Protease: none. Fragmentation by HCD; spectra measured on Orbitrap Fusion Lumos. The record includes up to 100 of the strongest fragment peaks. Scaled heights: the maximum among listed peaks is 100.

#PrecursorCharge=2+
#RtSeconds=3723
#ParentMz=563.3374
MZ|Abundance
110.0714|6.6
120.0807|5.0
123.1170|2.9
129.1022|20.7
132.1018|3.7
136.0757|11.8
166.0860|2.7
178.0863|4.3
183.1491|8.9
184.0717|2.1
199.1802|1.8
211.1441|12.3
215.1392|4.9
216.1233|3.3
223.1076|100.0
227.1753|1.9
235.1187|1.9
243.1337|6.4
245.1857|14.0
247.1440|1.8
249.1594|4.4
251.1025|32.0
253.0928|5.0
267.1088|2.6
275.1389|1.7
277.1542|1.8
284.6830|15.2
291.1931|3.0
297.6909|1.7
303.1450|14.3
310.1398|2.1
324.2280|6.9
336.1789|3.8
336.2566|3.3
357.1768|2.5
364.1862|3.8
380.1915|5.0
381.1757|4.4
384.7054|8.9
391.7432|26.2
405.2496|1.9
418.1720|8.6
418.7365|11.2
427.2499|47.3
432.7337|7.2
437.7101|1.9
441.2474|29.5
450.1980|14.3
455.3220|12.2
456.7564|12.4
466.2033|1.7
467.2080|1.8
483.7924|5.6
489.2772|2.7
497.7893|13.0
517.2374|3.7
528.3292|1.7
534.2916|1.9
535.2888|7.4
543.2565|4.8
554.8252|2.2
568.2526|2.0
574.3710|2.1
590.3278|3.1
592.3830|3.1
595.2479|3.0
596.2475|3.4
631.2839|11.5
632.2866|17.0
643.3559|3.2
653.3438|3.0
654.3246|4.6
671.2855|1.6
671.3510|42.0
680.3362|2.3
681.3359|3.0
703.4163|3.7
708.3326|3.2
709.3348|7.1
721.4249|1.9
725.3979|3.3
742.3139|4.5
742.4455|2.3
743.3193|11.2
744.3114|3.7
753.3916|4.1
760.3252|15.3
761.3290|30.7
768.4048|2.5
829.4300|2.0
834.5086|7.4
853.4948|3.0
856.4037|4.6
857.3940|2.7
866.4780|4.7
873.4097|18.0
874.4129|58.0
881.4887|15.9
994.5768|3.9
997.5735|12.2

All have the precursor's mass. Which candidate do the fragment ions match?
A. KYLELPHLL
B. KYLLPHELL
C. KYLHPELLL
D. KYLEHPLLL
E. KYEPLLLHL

D

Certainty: 99%
Ion assignments:
110.0714: immonium H
132.1018: y1
136.0757: immonium Y
227.1753: y2-18
245.1857: y2
275.1389: b2-17
324.2280: int. PLL
336.1789: b5^2+
380.1915: int. LEH
384.7054: b6^2+
405.2496: b3
432.7337: b7-17^2+
441.2474: b7^2+
455.3220: y4
489.2772: b8-17^2+
497.7893: b8^2+
534.2916: b4
543.2565: int. YLEH
554.8252: prec-17^2+
592.3830: y5
643.3559: a5
653.3438: b5-18
654.3246: b5-17
671.3510: b5
703.4163: y6-18
721.4249: y6
768.4048: b6
834.5086: y7
853.4948: a7
881.4887: b7
994.5768: b8
997.5735: y8
Likely co-fragmented peptide: SYLENVDHF, 2+, precursor 562.26. Ions: y1 166.0860, b2 251.1025, y2 303.1450, b3 364.1862, y3 418.1720, y4 517.2374, y5 631.2839, y6 760.3252, y7 873.4097